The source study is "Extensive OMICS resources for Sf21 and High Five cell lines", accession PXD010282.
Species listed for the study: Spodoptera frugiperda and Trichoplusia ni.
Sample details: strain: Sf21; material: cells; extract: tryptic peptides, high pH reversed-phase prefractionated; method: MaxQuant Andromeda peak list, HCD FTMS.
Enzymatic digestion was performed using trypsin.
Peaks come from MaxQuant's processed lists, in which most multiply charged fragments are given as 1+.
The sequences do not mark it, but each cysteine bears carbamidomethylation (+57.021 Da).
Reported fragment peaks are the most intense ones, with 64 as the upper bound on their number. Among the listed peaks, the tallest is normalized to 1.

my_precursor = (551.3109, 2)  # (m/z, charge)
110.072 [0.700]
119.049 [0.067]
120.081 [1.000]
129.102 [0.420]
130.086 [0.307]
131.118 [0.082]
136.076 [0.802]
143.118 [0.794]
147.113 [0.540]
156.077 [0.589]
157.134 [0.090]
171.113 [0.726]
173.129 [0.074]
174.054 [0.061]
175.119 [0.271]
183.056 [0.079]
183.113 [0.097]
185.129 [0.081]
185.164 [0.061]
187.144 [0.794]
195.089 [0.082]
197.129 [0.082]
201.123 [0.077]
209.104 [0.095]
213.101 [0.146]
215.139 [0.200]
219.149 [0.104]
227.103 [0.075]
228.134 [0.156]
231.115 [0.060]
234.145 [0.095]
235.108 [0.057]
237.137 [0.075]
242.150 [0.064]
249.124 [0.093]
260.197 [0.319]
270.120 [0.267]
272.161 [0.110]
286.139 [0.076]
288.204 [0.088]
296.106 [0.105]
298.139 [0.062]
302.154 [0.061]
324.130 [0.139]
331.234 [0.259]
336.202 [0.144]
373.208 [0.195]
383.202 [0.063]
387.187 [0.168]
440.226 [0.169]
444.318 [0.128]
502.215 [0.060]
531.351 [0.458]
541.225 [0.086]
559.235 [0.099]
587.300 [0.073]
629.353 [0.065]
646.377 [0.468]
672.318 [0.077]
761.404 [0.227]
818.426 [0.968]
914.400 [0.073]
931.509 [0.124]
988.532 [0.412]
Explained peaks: 147.113 is y1, 260.197 is y2, 331.234 is y3, 444.318 is y4, 531.351 is y5, 646.377 is y6, 761.404 is y7, 818.426 is y8, 931.509 is y9, 988.532 is y10, 171.113 is b2, 129.102 is y1-H2O, 130.086 is y1-NH3, 629.353 is y6-NH3, 143.118 is a2, 228.134 is internal-GLG, 272.161 is internal-SLA, 286.139 is internal-LGD, 387.187 is internal-N(deam)SLA
Best match: LGLGDN(deam)SLAIK
Conf.: 0.99
Alternatives: -
Formula: C48H84N12O17
Share of listed intensity explained: 46%
Backbone bonds with an ion: 10 of 10
Protein match: Aspartate aminotransferase (LOC118273610, A0A9R0EP19)
Protein positions: 111-121
Taxon: Spodoptera frugiperda
Neutral mass: 1100.607 Da
Order not shown by the fragments: none